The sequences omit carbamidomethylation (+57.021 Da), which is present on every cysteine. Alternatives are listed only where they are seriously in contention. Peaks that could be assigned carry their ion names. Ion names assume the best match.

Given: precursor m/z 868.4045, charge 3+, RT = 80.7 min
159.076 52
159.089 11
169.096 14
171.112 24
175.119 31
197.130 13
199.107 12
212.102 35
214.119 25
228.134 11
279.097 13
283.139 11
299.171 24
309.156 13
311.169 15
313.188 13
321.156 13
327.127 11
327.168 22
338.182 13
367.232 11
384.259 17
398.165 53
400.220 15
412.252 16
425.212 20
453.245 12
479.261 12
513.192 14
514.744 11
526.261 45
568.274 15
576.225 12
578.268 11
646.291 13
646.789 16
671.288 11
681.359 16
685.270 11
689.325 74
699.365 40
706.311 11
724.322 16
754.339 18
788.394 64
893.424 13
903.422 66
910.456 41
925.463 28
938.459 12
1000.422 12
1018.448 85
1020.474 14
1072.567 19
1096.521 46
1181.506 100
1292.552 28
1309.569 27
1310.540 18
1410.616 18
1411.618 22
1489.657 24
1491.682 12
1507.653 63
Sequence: unidentified
Observed mass: 2602.192 Da

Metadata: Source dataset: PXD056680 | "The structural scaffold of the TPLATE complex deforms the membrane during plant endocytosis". The sample originates from Arabidopsis thaliana. Protein cleavage by trypsin.